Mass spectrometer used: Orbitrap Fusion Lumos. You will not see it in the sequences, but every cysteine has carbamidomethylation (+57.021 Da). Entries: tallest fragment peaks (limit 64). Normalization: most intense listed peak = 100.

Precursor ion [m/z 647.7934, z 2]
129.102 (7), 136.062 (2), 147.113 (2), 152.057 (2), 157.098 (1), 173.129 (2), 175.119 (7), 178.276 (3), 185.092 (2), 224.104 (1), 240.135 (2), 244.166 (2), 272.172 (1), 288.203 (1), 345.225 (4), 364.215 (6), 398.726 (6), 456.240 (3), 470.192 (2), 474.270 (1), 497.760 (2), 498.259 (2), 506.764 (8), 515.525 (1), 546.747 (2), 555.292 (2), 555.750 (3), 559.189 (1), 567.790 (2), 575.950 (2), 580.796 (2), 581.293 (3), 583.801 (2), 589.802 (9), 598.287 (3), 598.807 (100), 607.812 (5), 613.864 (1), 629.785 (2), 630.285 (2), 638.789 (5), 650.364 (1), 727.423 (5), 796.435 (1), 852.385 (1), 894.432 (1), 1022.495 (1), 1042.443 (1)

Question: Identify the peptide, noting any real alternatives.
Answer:
#1 SPTDS(ph)PREGLR: 0.99

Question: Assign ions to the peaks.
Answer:
prec-H3PO4++	598.807
y9-H3PO4++	506.764
y1+	175.119
y6++	364.215
y7-H3PO4++	398.726
y6+	727.423
prec-H2O++	638.789
y3+	345.225
y9++	555.750
b5-H3PO4+	470.192
y10-H3PO4++	555.292
y9-H2O++	546.747
b2+	185.092
a2+	157.098
y2+	288.203
b10-H3PO4+	1022.495
y7-H3PO4+	796.435
b8-H3PO4+	852.385
y7+	894.432
y4+	474.270

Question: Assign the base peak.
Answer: The peak at m/z 598.807 belongs to prec-H3PO4++, i.e. the whole peptide after loss of phosphoric acid.

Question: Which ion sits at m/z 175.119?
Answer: Ion y1+ is the peak at m/z 175.119: the last residue (R), charge 1+.

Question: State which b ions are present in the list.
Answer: b2.

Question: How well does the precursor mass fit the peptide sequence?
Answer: The calculated m/z comes out at 647.7930, for an error of +0.6 ppm.